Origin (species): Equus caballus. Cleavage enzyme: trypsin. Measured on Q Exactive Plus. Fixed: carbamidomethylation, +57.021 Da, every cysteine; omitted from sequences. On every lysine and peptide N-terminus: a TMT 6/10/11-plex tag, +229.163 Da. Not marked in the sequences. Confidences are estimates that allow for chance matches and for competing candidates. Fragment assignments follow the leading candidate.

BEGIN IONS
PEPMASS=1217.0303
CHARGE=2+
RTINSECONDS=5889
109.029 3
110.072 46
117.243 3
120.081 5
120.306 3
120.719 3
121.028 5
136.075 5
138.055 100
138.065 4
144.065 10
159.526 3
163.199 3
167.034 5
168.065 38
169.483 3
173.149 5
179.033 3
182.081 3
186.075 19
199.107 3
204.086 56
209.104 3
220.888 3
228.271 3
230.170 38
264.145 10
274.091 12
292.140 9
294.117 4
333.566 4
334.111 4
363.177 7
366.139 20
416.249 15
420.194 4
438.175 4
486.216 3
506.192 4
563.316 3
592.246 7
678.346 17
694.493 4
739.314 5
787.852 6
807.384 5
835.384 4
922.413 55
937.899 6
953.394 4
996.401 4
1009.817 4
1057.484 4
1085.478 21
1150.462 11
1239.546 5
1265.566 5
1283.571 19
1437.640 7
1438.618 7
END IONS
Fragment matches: 182.08 is y_1, 996.40 is y_9, 1150.46 is y_11, 416.25 is b_1, 563.32 is b_2, 678.35 is b_3, 807.38 is b_4, 922.41 is b_5, 1085.48 is b_6, 1283.57 is b_8, 1437.64 is b_10, 787.85 is b_11++, 937.90 is b_15++, 1265.57 is b_8-H2O, 1057.48 is a_6, 292.14 is internal-PGH, 363.18 is internal-PGHA, 420.19 is internal-PGHAG, 110.07 is Imm-H, 120.08 is Imm-F, 136.08 is Imm-Y, 230.17 is tag ion
Proposed sequence: WFDEDYPTPGHAGGDFETY
Confidence: confident, 99%
Monoisotopic mass: 2432.0436 Da | Matched intensity: 44% | Bond coverage: 11 of 18 | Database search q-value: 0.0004 | Source protein: Mucin 5AC, oligomeric mucus/gel-forming (A0A9L0SP35) | Organism: Equus caballus | Measured neutral mass: 2432.046 Da | Residues whose order the peaks leave open: P7-T8, P9-G10, A12-D15, F16-T18